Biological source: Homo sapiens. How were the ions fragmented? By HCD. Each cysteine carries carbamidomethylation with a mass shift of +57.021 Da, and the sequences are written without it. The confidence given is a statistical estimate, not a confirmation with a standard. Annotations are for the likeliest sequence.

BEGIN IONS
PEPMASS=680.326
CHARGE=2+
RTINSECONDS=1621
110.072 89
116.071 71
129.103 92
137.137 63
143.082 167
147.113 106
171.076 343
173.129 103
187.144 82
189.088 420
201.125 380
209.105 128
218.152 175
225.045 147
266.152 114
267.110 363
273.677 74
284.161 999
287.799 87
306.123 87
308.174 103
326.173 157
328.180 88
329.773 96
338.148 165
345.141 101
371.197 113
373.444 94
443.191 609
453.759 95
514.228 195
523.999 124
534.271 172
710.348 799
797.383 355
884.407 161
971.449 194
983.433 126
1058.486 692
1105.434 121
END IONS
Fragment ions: imm(H) at 110.072, b2-H2O at 171.076, int LS-CO at 173.129, b2 at 189.088, int LS at 201.125, int AH at 209.105, int HE at 267.110, b3-H2O at 284.161, int VAH at 308.174, int AHE at 338.148, b4-H2O at 371.197, y4 at 443.191, y5 at 514.228, int PVAHE at 534.271, y7 at 710.348, y8 at 797.383, y10 at 971.449, y11 at 1058.486
Leading candidate: STLSSSSPVAHETG
ID confidence: 99%
Competing matches: none in contention
Modifications: none | Molecular formula: C55H90N16O24 | Explained intensity: 72% | From protein: Leucine-rich repeat-containing protein 36 (LRRC36, Q1X8D7) | Residues: 725-738 | Organism: Homo sapiens | Observed mass: 1358.637 Da